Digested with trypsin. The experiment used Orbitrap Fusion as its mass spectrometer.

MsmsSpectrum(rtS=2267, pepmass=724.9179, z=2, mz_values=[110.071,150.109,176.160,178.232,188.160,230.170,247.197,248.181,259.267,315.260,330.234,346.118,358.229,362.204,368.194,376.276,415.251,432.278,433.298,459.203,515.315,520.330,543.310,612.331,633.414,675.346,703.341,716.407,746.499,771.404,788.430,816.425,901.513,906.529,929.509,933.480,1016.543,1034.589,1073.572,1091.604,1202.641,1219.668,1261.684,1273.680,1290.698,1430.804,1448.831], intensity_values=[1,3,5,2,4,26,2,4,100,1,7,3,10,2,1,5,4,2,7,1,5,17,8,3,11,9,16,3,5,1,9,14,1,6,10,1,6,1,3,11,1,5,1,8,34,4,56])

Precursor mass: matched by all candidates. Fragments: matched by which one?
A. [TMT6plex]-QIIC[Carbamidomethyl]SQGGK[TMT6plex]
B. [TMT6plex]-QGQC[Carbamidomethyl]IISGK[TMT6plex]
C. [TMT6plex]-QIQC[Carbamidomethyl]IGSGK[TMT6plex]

B fits best.

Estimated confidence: secure
Fragment ions: 230.170: tag ion; 330.234: a1; 346.118: internal GQC[Carbamidomethyl]; 358.229: b1; 376.276: y1; 415.251: b2; 433.298: y2; 459.203: internal GQC[Carbamidomethyl]I; 515.315: a3; 520.330: y3; 543.310: b3; 633.414: y4; 675.346: a4; 703.341: b4; 716.407: prec-NH3²⁺; 746.499: y5; 788.430: a5; 816.425: b5; 901.513: a6; 906.529: y6; 929.509: b6; 1016.543: b7; 1034.589: y7; 1073.572: b8; 1091.604: y8; 1448.831: prec